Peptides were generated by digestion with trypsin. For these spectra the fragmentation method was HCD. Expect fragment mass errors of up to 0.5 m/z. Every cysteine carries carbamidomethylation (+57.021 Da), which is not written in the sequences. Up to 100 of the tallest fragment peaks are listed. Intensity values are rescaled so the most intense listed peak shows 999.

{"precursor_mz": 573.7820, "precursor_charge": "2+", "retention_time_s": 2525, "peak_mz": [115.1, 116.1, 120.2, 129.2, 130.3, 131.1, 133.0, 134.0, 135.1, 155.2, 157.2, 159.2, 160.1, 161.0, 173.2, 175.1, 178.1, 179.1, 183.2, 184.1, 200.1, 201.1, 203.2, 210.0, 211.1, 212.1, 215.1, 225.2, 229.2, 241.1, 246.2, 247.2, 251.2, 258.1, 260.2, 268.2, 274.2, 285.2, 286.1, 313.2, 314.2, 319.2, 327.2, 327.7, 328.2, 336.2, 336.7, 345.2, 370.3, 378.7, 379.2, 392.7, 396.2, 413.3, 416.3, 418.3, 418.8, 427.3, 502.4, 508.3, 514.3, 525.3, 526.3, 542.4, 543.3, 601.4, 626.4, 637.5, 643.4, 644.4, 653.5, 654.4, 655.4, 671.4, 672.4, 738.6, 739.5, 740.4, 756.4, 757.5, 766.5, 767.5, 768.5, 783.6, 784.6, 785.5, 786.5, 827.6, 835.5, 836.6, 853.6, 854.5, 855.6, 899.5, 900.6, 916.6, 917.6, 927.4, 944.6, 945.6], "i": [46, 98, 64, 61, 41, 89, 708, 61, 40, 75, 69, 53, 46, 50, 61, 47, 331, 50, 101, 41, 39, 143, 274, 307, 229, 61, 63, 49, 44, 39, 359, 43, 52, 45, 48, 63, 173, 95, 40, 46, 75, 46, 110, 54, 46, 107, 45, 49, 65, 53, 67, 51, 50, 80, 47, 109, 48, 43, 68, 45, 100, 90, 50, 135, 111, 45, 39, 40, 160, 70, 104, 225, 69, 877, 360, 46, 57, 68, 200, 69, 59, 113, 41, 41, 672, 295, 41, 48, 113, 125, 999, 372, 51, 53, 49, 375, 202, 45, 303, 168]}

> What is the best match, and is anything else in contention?
QRQEELCLA, very strong, 99%

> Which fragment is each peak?
y2 203.2, b2-17 268.2, b2 285.2, b5^2+ 336.2, y3-18 345.2, b3-17 396.2, b3 413.3, a4 514.3, b4-17 525.3, b4 542.4, a5 643.4, b5-18 653.5, b5-17 654.4, b5-17 isotope 655.4, b5 671.4, b5 isotope 672.4, b6-18 766.5, b6-17 767.5, b6-17 isotope 768.5, b6 784.6, b6 isotope 785.5, b7-17 927.4, b7 944.6, b7 isotope 945.6

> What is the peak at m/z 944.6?
That peak, m/z 944.6, is b7: the first 7 residues (QRQEELC), charge 1+.

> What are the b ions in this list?
b2, b3, b4, b5, b6 and b7.

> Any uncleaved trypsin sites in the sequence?
The enzyme failed to cut after R2, giving a count of 1.